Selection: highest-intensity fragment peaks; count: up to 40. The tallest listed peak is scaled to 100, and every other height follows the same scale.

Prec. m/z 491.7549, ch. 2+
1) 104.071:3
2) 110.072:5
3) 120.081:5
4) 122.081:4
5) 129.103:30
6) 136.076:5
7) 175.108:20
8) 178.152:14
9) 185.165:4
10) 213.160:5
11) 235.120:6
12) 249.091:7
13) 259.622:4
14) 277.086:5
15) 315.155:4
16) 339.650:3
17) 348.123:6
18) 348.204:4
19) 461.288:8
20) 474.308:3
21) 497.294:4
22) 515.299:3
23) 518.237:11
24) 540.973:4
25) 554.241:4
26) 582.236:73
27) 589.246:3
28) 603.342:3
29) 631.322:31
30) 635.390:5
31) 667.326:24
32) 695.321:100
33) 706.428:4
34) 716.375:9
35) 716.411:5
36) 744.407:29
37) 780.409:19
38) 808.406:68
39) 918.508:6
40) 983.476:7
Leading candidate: M[Oxidation]EAPHIIVG - firm
PTMs: oxidation on M1 | Mass error: -0.1 ppm | Intensity explained: 78% | Cleavages seen: 5 of 8 | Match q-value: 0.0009 | Protein: Eukaryotic initiation factor 4A-I (EIF4A1, P60842) | Organism: Homo sapiens | Residues the ladder does not order: M1-E2, P4-H5, V8-G9
Peak assignments:
y_2: 175.108
y_6: 635.390
y_7: 706.428
b_2: 277.086
b_3: 348.123
b_5: 582.236
b_6: 695.321
b_7: 808.406
b_5-64: 518.237
b_6-64: 631.322
b_7-64: 744.407
a_2: 249.091
a_5: 554.241
a_6: 667.326
a_7: 780.409
int(IV-28): 185.165
int(IV): 213.160
int(PH): 235.120
int(PHI): 348.204
int(PHII): 461.288
Imm-H: 110.072

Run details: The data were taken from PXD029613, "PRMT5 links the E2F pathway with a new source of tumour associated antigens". The sample comes from Homo sapiens. HLA class I complexes immunoprecipitated with W6/32 antibody, eluted with acetic acid, peptides separated on ProSwift RP-1S into two pooled fractions (even/odd), label-free, Orbitrap Fusion Lumos. Sample conditions: strain: HCT116; material: colon cancer cells. Sample preparation did not include digestion with a protease. MS instrument: Orbitrap Fusion Lumos.